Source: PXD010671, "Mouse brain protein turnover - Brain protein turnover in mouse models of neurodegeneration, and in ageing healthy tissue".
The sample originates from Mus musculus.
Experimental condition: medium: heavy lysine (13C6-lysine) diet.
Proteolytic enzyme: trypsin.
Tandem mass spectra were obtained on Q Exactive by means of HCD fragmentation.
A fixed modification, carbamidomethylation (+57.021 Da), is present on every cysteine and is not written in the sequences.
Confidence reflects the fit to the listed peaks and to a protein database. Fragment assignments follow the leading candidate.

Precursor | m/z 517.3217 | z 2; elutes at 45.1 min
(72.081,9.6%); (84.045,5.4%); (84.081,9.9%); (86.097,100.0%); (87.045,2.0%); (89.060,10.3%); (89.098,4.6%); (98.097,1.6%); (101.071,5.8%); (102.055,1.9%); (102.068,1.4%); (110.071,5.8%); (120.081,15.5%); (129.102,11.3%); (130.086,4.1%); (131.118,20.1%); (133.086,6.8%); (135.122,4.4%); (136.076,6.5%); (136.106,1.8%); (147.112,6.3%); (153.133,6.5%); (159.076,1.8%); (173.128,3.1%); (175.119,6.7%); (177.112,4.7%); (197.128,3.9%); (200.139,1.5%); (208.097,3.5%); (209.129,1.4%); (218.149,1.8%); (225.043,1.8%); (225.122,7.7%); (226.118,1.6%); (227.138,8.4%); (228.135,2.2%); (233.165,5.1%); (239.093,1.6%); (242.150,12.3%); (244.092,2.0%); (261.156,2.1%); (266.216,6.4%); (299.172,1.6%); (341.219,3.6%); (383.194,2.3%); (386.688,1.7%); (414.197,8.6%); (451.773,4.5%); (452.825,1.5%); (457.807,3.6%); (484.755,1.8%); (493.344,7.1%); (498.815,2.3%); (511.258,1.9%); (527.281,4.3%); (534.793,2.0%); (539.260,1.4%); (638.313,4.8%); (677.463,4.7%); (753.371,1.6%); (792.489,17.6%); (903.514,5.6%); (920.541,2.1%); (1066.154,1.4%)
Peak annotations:
- 153.13: y1+
- 266.22: y2+
- 493.34: y4+
- 677.46: y6+
- 792.49: y7+
- 920.54: y8+
- 242.15: b2+
- 135.12: y1-H2O+
- 136.11: y1-NH3+
- 903.51: y8-NH3+
- 451.77: y8-H2O++
- 225.12: b2-NH3+
- 638.31: b6-NH3+
- 200.14: internal IN-CO
- 228.14: internal IN
- 244.09: internal QD
- 299.17: internal AIN
- 341.22: internal INI
- 414.20: internal DAIN
- 84.05: imm Q-NH3
- 86.10: imm L/I
- 101.07: imm Q
Best match: LQDAINILK[+6.0201] (firm, 99%)
Modified residues: a heavy SILAC label on K9
Matched intensity: 53%
Bonds covered: 6 of 8
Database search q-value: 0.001
Protein match: Leucine-rich PPR motif-containing protein, mitochondrial (Lrpprc, Q6PB66)
Location: 763-771
Precursor neutral mass: 1032.629 Da